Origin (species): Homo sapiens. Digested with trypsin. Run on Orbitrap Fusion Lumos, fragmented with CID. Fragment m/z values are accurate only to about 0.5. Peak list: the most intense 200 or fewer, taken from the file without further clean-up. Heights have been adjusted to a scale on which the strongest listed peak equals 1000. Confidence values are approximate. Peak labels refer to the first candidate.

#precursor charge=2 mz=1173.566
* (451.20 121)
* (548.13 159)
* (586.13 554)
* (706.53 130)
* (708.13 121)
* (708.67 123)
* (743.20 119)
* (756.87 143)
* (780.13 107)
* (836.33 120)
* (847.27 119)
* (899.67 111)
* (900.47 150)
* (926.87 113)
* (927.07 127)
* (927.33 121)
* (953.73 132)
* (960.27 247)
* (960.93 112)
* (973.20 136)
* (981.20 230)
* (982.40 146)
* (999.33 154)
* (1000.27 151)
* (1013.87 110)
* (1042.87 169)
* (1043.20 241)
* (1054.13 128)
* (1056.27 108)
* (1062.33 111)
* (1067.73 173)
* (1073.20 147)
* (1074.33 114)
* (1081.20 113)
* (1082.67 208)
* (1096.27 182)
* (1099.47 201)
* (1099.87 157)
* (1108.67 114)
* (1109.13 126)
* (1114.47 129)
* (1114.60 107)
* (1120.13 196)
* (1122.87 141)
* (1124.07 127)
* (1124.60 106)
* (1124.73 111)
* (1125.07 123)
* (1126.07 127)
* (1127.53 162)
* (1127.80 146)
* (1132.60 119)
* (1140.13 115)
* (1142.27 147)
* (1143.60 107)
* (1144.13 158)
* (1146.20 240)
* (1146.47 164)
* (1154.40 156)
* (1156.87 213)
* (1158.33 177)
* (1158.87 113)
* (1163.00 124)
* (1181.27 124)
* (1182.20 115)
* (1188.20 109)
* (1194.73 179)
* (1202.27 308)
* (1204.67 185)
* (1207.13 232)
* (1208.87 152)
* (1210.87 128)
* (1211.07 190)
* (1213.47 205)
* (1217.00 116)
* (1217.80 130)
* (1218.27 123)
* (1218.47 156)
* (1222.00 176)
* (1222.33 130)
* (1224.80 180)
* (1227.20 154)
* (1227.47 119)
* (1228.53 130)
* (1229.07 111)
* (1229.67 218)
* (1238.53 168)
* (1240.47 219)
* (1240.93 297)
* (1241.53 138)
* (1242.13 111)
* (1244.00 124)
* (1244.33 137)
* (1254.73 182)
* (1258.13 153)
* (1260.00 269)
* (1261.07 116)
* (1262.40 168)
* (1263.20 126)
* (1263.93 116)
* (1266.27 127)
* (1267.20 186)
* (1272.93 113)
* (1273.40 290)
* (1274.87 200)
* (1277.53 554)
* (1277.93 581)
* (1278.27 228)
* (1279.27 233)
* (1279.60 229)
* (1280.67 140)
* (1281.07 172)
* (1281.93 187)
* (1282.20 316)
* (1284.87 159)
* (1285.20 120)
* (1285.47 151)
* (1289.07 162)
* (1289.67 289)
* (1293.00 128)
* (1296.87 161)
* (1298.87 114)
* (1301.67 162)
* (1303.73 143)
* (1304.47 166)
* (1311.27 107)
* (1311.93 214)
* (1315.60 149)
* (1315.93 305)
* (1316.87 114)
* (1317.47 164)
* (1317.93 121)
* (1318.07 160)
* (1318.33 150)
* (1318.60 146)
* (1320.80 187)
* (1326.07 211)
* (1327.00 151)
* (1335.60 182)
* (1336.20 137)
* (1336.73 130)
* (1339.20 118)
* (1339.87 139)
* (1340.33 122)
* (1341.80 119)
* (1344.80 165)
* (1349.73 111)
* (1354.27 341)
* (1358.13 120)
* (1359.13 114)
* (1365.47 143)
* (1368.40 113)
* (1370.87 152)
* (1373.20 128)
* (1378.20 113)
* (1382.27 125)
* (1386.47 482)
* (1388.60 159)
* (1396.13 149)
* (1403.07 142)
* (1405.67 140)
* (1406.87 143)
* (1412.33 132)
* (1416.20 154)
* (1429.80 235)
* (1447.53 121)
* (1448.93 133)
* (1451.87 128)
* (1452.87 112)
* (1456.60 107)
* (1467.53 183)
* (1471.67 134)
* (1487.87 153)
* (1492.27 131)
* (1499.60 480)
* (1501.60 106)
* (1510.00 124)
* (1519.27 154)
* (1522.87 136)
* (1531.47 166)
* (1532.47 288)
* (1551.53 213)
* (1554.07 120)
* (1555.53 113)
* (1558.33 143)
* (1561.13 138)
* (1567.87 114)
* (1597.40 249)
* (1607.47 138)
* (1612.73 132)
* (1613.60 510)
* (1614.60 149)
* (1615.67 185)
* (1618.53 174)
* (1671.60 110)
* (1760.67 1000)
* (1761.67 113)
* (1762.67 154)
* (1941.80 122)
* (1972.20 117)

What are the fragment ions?
y5 = 586.13, y7 +NM[+15.9949] = 847.27, y8 +L = 960.27, y10 +EI = 1202.27, y11 +Y = 1365.47, b2 +[+304.2071]-DQ = 548.13, b8 = 1273.40, b9 +I = 1386.47, b10 +L = 1499.60, b11 +N = 1613.60, b12 +M[+15.9949] = 1760.67, b11 isotope = 1614.60, b12 isotope = 1761.67

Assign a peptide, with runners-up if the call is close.
[+304.2071]-DQQSAFYEILNM[+15.9949]PNLNE, almost certain

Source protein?
Immunoglobulin G-binding protein A (spa, P38507, Staphylococcus aureus), residues 103 to 119.

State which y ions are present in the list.
y5, y7, y8, y10 and y11.